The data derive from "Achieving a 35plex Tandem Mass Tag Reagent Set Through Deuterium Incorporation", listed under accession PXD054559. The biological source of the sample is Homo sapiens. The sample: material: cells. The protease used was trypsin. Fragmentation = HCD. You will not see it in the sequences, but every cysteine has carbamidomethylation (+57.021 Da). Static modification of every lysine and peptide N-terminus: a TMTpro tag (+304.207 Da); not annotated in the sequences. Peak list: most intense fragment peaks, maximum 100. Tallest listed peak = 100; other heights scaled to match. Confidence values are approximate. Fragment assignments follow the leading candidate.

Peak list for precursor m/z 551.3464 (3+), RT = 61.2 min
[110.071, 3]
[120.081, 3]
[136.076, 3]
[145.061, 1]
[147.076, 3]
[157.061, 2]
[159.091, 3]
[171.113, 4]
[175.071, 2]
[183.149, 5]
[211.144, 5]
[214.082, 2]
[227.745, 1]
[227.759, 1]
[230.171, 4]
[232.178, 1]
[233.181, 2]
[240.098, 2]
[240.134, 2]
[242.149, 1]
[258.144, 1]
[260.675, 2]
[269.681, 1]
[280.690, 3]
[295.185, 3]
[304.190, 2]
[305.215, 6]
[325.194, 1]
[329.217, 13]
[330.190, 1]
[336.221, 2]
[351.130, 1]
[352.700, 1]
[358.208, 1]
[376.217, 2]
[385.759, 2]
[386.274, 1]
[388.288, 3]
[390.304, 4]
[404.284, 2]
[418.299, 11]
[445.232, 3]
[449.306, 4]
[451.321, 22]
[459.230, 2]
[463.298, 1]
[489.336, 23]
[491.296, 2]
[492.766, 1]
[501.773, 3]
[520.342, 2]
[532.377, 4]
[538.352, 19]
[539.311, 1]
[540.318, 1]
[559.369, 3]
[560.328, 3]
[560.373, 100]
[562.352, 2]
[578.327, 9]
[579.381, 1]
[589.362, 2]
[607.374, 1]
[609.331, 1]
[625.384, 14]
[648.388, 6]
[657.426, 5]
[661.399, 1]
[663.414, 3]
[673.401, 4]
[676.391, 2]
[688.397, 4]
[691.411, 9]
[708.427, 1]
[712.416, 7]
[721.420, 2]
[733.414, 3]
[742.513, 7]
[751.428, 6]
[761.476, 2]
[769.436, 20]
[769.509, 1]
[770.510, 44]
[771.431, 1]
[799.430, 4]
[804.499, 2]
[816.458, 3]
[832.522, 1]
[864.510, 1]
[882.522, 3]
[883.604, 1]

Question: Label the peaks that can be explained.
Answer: 451.321 y1 +K, 538.352 y2 +S, 269.681 y2^2+, 625.384 y3 +S, 712.416 y4 +S, 769.436 y5 +G, 882.522 y6 +L, 418.299 b1 +L, 489.336 b2 +A, 560.373 b3 +A, 657.426 b4 +P, 770.510 b5 +L, 520.342 y2-18, 260.675 y2-18^2+, 607.374 y3-18, 304.190 y3-18^2+, 751.428 y5-18, 376.217 y5-18^2+, 864.510 y6-18, 390.304 a1, 532.377 a3, 742.513 a5, 145.061 internal-GS, 147.076 internal-SS-28, 157.061 internal-SS-18, 171.113 internal-LG, 175.071 internal-SS, 183.149 internal-PL-28, 211.144 internal-PL, 240.134 internal-AAP, 258.144 internal-LGS, 305.215 intact tag

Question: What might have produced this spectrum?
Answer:
- LAAPLLGSSSK [0.99]

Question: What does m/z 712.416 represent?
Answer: The annotation at m/z 712.416 is y4, which stands for the last 4 residues (SSSK), charge 1+.

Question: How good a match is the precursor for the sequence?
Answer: A theoretical m/z of 551.3461 puts the error at +0.5 ppm.

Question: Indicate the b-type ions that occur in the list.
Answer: b1, b2, b3, b4 and b5.